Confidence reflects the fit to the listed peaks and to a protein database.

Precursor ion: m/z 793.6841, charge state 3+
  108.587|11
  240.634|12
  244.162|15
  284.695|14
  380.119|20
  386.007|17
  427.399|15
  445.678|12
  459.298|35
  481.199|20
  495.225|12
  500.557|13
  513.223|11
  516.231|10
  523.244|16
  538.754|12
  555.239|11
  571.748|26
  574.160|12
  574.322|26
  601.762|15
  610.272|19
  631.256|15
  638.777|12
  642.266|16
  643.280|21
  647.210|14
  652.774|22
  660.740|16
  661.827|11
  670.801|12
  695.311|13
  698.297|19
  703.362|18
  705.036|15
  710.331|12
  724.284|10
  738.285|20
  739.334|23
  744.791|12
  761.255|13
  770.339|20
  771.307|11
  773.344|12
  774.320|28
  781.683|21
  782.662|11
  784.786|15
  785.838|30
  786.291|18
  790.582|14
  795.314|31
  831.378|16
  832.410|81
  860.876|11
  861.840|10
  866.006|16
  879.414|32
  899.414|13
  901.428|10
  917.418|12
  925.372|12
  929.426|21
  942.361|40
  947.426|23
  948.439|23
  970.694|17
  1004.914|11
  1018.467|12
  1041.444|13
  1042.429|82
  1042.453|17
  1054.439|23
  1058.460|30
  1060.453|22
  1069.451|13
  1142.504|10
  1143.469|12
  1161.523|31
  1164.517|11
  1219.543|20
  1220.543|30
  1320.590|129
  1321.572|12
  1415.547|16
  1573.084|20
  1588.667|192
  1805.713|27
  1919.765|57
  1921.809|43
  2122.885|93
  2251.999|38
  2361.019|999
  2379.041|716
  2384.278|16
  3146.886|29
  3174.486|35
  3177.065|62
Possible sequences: {"QKSDAEEDGVTGSQDEEDSKPK": "99%"}
Modified residues: none
Formula: C94H151N27O45
Bond coverage: 12 of 21
Protein match: Calnexin (Canx, P35564)
Protein's organism: Mus musculus
Fragment assignments:
- 244.162: y(2) +PK
- 459.298: y(4) +SK
- 574.322: y(5) +D
- 703.362: y(6) +E
- 832.410: y(7) +E
- 947.426: y(8) +D
- 1219.543: y(11) +GSQ
- 610.272: y(11)²⁺
- 1320.590: y(12) +T
- 710.331: y(13)²⁺ +V
- 860.876: y(16)²⁺ +EDG
- 2122.885: y(20)
- 652.774: b(13)²⁺
- 774.320: b(15)²⁺ +QD
- 1805.713: b(17) +EE
- 929.426: y(8)-H2O
- 1058.460: y(9)-NH3
- 601.762: y(11)-NH3²⁺
- 513.223: b(5)-NH3
- 642.266: b(6)-NH3
- 770.339: b(7)-H2O
- 771.307: b(7)-NH3
- 942.361: b(9)-H2O
- 1041.444: b(10)-H2O
- 1042.429: b(10)-NH3
- 1142.504: b(11)-H2O
- 1143.469: b(11)-NH3
- 571.748: b(11)-H2O²⁺
- 2379.041: p

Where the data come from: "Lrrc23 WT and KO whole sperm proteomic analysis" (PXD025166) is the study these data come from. Material from Mus musculus was analysed. The sample: material: sperm; genotype: wild type; extract: urea lysate, trypsin digest. Protease for the digest: trypsin. The mass spectrometer used for acquisition was timsTOF Pro.